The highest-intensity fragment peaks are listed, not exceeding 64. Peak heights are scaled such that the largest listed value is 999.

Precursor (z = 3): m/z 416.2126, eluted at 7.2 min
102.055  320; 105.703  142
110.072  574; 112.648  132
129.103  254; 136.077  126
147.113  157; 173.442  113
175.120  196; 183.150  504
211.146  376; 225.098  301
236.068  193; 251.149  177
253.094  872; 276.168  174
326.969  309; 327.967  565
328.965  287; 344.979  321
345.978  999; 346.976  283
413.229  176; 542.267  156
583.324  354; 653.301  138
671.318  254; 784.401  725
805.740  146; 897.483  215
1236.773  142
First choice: DHPIIEEHTR [99%]
Modified residues: none; Chemical formula: C53H83N17O18; Intensity explained: 42%; Backbone bonds with an ion: 8 of 9; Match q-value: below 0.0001; Residues the ladder does not order: D1-H2
Peak assignments:
102.06 imm. E
110.07 imm. H
175.12 y1
225.10 a2
253.09 b2
276.17 y2
413.23 y3
542.27 y4
653.30 y5-H2O
671.32 y5
784.40 y6
897.48 y7

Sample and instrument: Species of origin: Saccharomyces cerevisiae. Protease for the digest: trypsin. Precursor fragmentation: HCD.